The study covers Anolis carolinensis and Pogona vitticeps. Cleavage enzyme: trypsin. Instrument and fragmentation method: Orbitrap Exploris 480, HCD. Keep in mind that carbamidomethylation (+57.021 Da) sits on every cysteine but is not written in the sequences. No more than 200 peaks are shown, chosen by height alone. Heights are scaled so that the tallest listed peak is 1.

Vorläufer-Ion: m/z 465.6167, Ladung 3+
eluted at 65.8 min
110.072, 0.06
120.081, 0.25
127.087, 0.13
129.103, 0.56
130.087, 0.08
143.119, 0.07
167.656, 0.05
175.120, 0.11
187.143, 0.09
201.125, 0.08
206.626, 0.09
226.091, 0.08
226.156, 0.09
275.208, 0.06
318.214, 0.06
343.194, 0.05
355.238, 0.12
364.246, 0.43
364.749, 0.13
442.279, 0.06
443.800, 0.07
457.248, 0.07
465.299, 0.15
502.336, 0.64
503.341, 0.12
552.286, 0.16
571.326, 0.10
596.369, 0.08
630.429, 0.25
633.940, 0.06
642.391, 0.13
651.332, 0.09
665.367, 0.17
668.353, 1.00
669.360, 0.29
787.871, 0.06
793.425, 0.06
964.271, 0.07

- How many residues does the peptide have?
  The peptide is 11 residues long.

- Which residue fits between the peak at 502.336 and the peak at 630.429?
  The gap is 128.093, which matches lysine (K), residue mass 128.095.

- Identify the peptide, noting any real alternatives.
  1. RWPLDPKTILR 0.99

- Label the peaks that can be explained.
  668.353 -> b5, 502.336 -> y4, 364.246 -> y6^2+, 669.360 -> b5 M+1, 630.429 -> y5, 364.749 -> y6^2+ M+1, 355.238 -> y6-H2O^2+, 503.341 -> y4 M+1, 175.120 -> y1, 651.332 -> b5-NH3, 226.156 -> int. PK

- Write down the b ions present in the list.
  b5.

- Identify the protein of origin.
  Protein-arginine deiminase (LOC110073103, A0ABM5EK89, Pogona vitticeps), residues 68 to 78.

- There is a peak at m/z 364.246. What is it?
  The peak at m/z 364.246 is the ion y6^2+, which here means the last 6 residues (PKTILR), charge 2+.